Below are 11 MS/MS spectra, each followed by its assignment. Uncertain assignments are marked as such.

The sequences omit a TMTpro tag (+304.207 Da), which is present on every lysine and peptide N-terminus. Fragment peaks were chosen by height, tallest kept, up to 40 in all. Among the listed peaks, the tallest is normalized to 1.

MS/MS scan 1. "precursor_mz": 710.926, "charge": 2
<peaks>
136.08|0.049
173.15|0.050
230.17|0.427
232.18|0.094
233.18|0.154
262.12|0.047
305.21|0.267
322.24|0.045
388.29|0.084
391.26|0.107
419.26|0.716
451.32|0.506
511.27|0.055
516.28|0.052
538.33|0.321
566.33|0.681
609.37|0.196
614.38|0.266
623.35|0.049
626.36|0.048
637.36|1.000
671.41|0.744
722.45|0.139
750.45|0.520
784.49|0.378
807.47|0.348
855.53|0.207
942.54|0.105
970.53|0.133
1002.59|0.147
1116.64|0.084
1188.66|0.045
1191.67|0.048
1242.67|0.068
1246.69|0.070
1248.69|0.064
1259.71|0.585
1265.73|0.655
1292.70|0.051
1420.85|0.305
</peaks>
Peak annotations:
mz,ion
451.32,y1
614.38,y2
671.41,y3
784.49,y4
855.53,y5
1002.59,y6
419.26,b1
566.33,b2
637.36,b3
750.45,b4
807.47,b5
970.53,b6
391.26,a1
538.33,a2
609.37,a3
722.45,a4
942.54,a6
1420.85,p
136.08,immonium Y
305.21,whole tag
Call: NFALGYK
Probability correct: 99%

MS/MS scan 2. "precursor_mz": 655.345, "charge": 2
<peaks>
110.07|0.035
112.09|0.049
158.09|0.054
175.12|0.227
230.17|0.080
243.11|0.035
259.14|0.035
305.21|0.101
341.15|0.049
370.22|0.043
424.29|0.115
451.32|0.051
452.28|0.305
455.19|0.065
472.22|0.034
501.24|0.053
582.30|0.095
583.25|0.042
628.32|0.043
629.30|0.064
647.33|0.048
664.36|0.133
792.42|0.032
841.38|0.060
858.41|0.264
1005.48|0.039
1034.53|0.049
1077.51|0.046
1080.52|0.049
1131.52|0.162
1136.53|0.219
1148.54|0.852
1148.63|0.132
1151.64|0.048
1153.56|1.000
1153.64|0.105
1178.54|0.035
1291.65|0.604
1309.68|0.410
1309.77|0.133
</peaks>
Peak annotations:
mz,ion
175.12,y1
858.41,y7
452.28,b1
664.36,b3
792.42,b4
1034.53,b6
158.09,y1-NH3
259.14,y2-NH3
501.24,y4-NH3
628.32,y5-H2O
629.30,y5-NH3
841.38,y7-NH3
647.33,b3-NH3
424.29,a1
1309.68,p
341.15,int PN[Deamidated]Q
455.19,int PN[Deamidated]QN
472.22,int QNQT
583.25,int PN[Deamidated]QNQ
112.09,immonium R-NH3
305.21,whole tag
Call: FPN[Deamidated]QNQTR
Probability correct: 98%

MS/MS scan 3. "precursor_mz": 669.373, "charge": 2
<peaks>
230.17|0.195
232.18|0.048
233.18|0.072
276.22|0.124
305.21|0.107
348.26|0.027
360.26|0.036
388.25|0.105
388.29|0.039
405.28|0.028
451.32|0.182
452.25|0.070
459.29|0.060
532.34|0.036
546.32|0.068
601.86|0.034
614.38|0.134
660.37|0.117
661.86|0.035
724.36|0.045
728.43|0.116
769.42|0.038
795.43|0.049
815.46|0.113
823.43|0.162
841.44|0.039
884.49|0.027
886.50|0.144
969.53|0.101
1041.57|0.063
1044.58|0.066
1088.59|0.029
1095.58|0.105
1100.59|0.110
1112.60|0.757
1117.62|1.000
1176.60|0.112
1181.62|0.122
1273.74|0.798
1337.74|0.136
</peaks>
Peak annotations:
mz,ion
728.43,y6
815.46,y7
886.50,y8
452.25,b1
459.29,b2-CH4SO
546.32,b3-CH4SO
660.37,p-H2O++
1337.74,p
305.21,whole tag
Call: M[Oxidation]ASGRRAP[Oxidation]R
Probability correct: 35%
Other possibilities: something unlisted - 65%

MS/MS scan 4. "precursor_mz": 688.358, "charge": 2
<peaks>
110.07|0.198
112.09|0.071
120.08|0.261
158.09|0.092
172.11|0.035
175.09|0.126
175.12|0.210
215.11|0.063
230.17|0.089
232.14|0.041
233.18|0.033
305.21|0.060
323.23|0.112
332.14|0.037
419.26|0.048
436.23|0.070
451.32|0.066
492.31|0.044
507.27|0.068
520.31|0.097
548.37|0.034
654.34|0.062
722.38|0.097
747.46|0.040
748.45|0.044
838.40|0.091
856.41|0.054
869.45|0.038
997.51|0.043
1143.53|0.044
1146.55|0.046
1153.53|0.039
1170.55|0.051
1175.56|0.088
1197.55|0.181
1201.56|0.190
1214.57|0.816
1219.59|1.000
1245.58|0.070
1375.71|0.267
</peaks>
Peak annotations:
mz,ion
175.12,y1
232.14,y2
436.23,y4
507.27,y5
654.34,y6
856.41,y7
419.26,b2
520.31,b3
722.38,b4
869.45,b5
997.51,b7
158.09,y1-NH3
215.11,y2-NH3
492.31,a3
1375.71,p
112.09,immonium R-NH3
120.08,immonium F
305.21,whole tag
Call: GGTW[Oxidation]FAGFGR
Probability correct: 90%

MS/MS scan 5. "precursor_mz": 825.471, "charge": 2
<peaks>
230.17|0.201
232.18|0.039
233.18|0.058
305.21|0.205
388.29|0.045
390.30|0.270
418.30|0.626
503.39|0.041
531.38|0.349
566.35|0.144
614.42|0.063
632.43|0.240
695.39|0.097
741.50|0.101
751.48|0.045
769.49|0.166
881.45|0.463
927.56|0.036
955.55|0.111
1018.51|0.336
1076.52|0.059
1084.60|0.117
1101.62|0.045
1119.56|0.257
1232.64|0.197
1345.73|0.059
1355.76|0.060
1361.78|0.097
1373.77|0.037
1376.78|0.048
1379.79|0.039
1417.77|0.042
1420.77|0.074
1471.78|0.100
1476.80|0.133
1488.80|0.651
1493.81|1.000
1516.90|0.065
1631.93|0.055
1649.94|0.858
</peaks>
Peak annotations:
mz,ion
566.35,y2
695.39,y3
881.45,y5
1018.51,y6
1119.56,y7
1232.64,y8
418.30,b1
531.38,b2
632.43,b3
769.49,b4
955.55,b6
1084.60,b7
1516.90,b8
614.42,b3-H2O
751.48,b4-H2O
390.30,a1
503.39,a2
741.50,a4
927.56,a6
1649.94,p
305.21,whole tag
Call: IITHGEEKD
Probability correct: 99%

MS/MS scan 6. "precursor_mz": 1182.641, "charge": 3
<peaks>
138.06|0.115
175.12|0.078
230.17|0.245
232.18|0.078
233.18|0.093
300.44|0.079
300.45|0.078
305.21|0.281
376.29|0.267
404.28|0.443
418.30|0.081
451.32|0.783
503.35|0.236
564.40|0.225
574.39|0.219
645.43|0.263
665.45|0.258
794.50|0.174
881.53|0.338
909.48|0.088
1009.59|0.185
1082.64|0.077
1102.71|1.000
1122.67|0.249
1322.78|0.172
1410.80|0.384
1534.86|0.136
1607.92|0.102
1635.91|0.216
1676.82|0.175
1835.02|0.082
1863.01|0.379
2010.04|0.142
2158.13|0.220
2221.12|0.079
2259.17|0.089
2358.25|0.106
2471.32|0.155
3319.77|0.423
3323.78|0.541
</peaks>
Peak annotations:
mz,ion
451.32,y1
564.40,y2
665.45,y3
794.50,y4
881.53,y5
1009.59,y6
1122.67,y7
1322.78,y9
1534.86,y11
404.28,b1
503.35,b2
574.39,b3
645.43,b4
1410.80,b11
1635.91,b13
2221.12,b18
376.29,a1
1607.92,a13
305.21,whole tag
Call: VVAAPQRPGTEPQPEM[Oxidation]PDTVLQSETLK selected as M+3
Probability correct: 80%
Other possibilities: VVAAPQRPGTEPQP[Oxidation]EMPDTVLQSETLK selected as M+3 - 15%
Too few site-determining ions to place the modification firmly.

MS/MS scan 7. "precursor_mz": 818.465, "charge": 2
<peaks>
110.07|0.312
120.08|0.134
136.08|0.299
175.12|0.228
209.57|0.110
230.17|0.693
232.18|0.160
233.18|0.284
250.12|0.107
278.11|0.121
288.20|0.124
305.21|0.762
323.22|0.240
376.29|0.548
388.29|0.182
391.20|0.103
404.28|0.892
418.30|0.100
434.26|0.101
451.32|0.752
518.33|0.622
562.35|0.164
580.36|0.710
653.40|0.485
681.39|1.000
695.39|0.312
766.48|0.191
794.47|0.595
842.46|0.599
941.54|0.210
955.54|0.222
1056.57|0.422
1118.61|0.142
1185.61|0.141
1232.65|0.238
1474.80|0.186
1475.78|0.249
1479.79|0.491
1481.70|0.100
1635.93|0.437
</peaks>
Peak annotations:
mz,ion
451.32,y1
580.36,y2
695.39,y3
842.46,y4
955.54,y5
1118.61,y6
1232.65,y7
404.28,b1
518.33,b2
681.39,b3
794.47,b4
941.54,b5
1056.57,b6
1185.61,b7
562.35,y2-H2O
376.29,a1
653.40,a3
766.48,a4
1635.93,p
250.12,int NY-CO
278.11,int NY
391.20,int NYI
120.08,immonium F
136.08,immonium Y
305.21,whole tag
Call: VNYIFN[Deamidated]EK
Probability correct: 99%

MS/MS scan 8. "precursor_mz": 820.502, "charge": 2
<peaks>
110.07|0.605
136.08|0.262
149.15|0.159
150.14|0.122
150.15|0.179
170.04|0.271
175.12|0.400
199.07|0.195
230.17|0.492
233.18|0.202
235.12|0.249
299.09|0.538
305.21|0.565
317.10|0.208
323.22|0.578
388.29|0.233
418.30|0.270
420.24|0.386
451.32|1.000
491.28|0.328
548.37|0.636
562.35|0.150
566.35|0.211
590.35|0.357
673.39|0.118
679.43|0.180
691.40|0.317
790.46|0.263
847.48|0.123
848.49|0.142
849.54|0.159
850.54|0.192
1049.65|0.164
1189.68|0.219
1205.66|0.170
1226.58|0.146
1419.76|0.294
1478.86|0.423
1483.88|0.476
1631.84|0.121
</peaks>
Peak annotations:
mz,ion
451.32,y1
566.35,y2
679.43,y3
849.54,y5
1049.65,y7
420.24,b1
491.28,b2
590.35,b3
691.40,b4
790.46,b5
847.48,b6
673.39,b4-H2O
562.35,a3
305.21,whole tag
848.49,b6 M+1
850.54,y5 M+1
Call: DAVTVGLLDK selected as M+1
Probability correct: 99%

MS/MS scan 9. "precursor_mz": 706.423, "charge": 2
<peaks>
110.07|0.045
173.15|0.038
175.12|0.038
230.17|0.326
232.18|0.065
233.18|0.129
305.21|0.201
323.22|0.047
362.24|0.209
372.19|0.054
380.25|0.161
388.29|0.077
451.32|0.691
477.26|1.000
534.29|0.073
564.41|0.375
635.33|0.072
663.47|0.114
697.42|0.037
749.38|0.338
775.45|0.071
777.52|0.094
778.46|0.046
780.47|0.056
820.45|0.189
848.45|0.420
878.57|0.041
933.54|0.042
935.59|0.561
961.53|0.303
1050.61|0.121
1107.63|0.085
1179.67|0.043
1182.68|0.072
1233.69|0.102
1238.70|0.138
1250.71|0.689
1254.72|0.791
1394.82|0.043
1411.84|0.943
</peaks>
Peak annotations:
mz,ion
451.32,y1
564.41,y2
663.47,y3
777.52,y4
878.57,y5
935.59,y6
1050.61,y7
362.24,b1
477.26,b2
534.29,b3
635.33,b4
749.38,b5
848.45,b6
961.53,b7
820.45,a6
933.54,a7
697.42,p-H2O++
1411.84,p
372.19,int GTNV
305.21,whole tag
Call: GN[Deamidated]GTNVIK
Probability correct: 99%

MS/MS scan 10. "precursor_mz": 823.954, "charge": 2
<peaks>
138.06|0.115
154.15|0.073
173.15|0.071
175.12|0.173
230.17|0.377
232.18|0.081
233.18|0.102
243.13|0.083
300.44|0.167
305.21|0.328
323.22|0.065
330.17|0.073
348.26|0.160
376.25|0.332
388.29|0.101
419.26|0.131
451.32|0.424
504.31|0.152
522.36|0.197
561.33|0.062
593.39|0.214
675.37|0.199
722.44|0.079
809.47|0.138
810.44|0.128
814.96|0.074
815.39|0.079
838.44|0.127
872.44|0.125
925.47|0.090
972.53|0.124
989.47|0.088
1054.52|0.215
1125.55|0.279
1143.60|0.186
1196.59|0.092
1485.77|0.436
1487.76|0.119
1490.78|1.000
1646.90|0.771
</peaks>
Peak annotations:
mz,ion
451.32,y1
522.36,y2
593.39,y3
722.44,y4
809.47,y5
972.53,y6
1143.60,y8
376.25,b1
504.31,b2
561.33,b3
675.37,b4
838.44,b5
925.47,b6
1054.52,b7
1125.55,b8
1196.59,b9
348.26,a1
810.44,a5
814.96,p-H2O++
1646.90,p
305.21,whole tag
Call: AQGNYSEAAK
Probability correct: 99%

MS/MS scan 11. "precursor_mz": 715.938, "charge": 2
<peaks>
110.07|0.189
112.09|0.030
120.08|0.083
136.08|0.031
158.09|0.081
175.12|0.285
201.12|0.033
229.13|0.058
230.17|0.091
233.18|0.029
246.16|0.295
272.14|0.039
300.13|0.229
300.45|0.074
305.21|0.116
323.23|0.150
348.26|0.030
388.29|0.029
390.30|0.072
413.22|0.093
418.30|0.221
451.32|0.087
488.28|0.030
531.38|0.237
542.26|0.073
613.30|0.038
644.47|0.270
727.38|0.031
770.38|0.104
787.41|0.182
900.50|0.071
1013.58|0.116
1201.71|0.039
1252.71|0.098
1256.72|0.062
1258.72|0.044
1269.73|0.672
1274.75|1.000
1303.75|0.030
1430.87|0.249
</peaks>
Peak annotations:
mz,ion
175.12,y1
246.16,y2
488.28,y4
787.41,y6
900.50,y7
1013.58,y8
418.30,b1
531.38,b2
644.47,b3
158.09,y1-NH3
229.13,y2-NH3
770.38,y6-NH3
390.30,a1
1430.87,p
413.22,int LPW[Oxidation]
542.26,int PW[Oxidation]LE
613.30,int PW[Oxidation]LEA
112.09,immonium R-NH3
305.21,whole tag
Call: LLLPW[Oxidation]LEAR
Probability correct: 55%
Other possibilities: LLLP[Oxidation]WLEAR - 20%; something unlisted - 25%
Too few site-determining ions to place the modification firmly.

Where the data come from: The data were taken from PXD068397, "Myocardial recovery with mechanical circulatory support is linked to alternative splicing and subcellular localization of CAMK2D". This sample is of Homo sapiens origin. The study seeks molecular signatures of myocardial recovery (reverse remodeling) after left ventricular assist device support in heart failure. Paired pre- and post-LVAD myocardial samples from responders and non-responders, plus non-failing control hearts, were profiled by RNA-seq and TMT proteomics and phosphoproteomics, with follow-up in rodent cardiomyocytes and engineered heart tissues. Digested with trypsin. Measured on Q Exactive HF-X. Peaks come from MaxQuant's processed lists, in which most multiply charged fragments are given as 1+.